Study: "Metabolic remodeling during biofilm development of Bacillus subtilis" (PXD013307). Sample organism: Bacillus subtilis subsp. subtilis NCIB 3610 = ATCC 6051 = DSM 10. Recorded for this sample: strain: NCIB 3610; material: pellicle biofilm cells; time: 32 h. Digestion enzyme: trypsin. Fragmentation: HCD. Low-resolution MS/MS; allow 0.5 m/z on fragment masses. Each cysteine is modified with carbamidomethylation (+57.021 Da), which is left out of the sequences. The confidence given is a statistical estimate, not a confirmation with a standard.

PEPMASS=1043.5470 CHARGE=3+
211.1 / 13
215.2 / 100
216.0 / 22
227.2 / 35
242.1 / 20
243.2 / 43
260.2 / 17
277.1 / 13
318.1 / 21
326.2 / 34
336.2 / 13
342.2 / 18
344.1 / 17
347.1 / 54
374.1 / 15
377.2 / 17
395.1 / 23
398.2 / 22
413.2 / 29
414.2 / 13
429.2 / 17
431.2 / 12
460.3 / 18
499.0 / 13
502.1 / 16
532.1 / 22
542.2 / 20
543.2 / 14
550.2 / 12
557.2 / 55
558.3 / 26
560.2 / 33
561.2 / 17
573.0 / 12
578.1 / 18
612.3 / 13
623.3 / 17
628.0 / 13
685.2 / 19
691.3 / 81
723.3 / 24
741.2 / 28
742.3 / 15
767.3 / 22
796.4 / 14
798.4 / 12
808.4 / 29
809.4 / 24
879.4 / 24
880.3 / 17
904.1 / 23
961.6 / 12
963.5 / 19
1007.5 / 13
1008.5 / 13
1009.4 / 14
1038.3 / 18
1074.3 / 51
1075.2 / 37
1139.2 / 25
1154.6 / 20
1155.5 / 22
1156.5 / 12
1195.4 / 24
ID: EITSFYLKPEDSKPLPEFQAGQYISIK, probability 99%
PTMs: none | Elemental formula: C146H222N32O44 | Calculated mass: 3127.6118 Da | Error: +2.4 ppm | Explained intensity: 40% | From protein: Flavohemoprotein (hmp, P49852) | Neutral mass: 3127.619 Da | Stretches of unproven order: E1-I2, L7-K8, P9-K13, P14-E17, G21-Q22, I26-K27
Fragment ions: 215.2 a2 | 347.1 y3 | 1074.3 y19++ | 243.2 b2 | 560.2 b5-H2O | 808.4 y7 | 741.2 b6 | 879.4 y8 | 723.3 b6-H2O | 1154.6 y10 | 242.1 y2-H2O | 460.3 y4 | 578.1 b5 | 344.1 b3 | 260.2 y2 | 880.3 y8 iso1 | 623.3 y5 | 742.3 b6 iso1 | 796.4 y14++ | 1007.5 y9 | 550.2 a5 | 431.2 b4